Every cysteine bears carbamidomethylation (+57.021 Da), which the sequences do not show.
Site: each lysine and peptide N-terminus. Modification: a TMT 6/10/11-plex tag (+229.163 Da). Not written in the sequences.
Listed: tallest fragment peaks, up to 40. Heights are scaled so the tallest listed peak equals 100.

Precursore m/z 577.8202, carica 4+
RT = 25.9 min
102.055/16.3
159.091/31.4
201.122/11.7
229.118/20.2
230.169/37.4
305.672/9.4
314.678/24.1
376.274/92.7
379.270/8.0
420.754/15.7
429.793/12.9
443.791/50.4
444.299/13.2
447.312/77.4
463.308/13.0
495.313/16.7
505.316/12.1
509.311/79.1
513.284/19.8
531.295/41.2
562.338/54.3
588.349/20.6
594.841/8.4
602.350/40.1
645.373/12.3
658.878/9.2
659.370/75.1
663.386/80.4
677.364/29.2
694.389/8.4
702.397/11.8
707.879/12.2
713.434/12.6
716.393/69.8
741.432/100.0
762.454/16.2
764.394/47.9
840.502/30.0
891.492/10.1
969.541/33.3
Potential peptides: {"KLGEMWNNLSDGEK": "99%"}
Modified residues: only the fixed ones; Elemental formula: C93[13C]12H169N22[15N]3O30S; Mass error: +0.7 ppm; Intensity explained: 52%; Bonds covered: 11 of 13; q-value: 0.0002; Source protein: High mobility group protein B3 (HMGB3, P40618); Residues: 126-139; Protein's organism: Gallus gallus; Stretches of unproven order: K1-G3
Fragment ions:
- 376.27: y1
- 505.32: y2
- 562.34: y3
- 677.36: y4
- 764.39: y5
- 379.27: b3^2
- 443.79: b4^2
- 509.31: b5^2
- 602.35: b6^2
- 659.37: b7^2
- 716.39: b8^2
- 707.88: b8-17^2
- 201.12: internal-LS
- 102.06: Imm-E
- 159.09: Imm-W
- 230.17: cleaved tag
Further peaks fit a co-eluting peptide: DVSPIVEVSEAK [z=3] - y2 447.31, b3 531.30, y4 663.39, b5 741.43, y5 762.45, b6 840.50, y6 891.49, b7 969.54

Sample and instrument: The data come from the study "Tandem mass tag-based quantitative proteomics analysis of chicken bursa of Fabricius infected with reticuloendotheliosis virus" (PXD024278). Sample species: Gallus gallus. Sample conditions: strain: specific-pathogen-free chicken; material: bursa of Fabricius; fraction: 5. Proteins were proteolysed with trypsin. These are HCD spectra acquired on Q Exactive Plus.